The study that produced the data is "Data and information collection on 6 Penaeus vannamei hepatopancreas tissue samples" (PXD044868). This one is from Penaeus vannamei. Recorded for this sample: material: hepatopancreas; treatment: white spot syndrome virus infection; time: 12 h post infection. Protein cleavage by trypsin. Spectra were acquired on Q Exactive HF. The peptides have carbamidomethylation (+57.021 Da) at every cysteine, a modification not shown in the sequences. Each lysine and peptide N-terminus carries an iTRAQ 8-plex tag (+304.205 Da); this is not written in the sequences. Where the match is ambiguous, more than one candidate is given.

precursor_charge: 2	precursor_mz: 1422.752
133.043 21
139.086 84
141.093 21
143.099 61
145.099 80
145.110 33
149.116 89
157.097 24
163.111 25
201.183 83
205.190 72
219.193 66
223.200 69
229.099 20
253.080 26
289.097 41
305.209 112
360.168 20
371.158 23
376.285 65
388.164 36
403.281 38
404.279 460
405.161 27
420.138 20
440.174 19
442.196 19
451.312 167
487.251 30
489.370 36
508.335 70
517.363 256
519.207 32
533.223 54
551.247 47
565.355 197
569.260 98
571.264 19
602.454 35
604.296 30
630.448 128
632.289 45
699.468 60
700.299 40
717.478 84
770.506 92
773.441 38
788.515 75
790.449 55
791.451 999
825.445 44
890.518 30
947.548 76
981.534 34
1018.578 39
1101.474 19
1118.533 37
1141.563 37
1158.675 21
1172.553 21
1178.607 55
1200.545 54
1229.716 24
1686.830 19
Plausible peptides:
  VIISAPSADAPMFVCGVNMEK	very strong, 99%
Mods: only the fixed ones; Theoretical neutral mass: 2843.4845 Da; Intensity explained: 35%; Bonds covered: 11 of 20; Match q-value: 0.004; Order taken from the database: P6-D9, P11-V14, G16-V17, N18-E20
Peak identities: [(133.043, "imm(C(cam))"), (371.158, "internal PSAD"), (376.285, "a(1)"), (404.279, "b(1)"), (442.196, "internal PSADA"), (451.312, "y(1)"), (489.370, "a(2)"), (517.363, "b(2)"), (602.454, "a(3)"), (630.448, "b(3)"), (699.468, "b(4)-H2O"), (717.478, "b(4)"), (770.506, "b(5)-H2O"), (788.515, "b(5)"), (825.445, "y(4)"), (981.534, "y(6)"), (1141.563, "y(7)"), (1158.675, "b(9)"), (1229.716, "b(10)"), (1686.830, "y(12)")]